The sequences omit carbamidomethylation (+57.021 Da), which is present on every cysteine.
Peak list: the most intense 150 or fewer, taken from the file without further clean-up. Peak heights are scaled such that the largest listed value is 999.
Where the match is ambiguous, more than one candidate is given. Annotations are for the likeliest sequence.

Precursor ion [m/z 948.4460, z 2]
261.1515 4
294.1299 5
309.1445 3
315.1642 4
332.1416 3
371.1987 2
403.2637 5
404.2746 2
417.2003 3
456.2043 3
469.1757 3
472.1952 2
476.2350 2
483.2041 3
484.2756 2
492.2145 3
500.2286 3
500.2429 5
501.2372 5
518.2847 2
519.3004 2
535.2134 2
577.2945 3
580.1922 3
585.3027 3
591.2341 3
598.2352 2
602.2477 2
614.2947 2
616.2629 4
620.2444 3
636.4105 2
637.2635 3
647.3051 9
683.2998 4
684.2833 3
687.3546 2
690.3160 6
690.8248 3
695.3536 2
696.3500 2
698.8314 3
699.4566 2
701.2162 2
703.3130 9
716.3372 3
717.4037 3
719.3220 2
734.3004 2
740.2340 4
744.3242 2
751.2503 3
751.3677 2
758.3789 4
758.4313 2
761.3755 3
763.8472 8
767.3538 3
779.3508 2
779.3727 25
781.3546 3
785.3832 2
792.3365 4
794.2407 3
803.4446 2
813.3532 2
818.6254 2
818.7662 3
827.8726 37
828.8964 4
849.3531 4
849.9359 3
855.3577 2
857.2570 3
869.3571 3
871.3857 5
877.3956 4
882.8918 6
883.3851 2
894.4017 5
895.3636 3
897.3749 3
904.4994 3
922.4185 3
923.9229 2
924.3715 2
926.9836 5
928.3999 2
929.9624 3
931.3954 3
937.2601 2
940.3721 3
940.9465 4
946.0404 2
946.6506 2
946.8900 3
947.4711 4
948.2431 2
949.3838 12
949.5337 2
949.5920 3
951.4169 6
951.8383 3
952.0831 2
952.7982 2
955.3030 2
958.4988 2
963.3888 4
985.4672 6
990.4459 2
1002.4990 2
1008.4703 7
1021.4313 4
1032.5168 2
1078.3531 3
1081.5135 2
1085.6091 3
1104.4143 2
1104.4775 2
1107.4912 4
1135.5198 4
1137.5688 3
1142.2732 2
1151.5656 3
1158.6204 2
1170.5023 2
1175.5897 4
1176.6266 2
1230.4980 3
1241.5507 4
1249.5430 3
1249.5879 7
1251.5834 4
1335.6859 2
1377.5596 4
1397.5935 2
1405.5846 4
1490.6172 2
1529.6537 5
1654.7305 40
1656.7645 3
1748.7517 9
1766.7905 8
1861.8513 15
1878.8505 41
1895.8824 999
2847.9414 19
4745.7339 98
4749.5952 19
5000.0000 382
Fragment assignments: 403.2637 y3; 518.2847 y4; 779.3727 y6; 894.4017 y7; 1135.5198 y9; 1249.5879 y10; 698.8314 y11^2; 1654.7305 y13; 827.8726 y13^2; 371.1987 b3; 500.2286 b4; 647.3051 b5; 1002.4990 b8; 761.3755 y6-18; 990.4459 y8-17; 690.3160 y11-17^2; 882.8918 y14-18^2; 483.2041 b4-17; 744.3242 b6-17; 871.3857 b7-18; 985.4672 b8-17; 1895.8824 prec
Proposed peptide: LQEEFNQLDCTDKQK (possible)
Measured neutral mass: 1894.877 Da

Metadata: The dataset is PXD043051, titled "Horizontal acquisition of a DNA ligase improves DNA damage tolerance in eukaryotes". Sample species: Adineta vaga. Sample details: material: whole animal soluble protein extract. The digestion used trypsin. MS instrument: timsTOF Pro.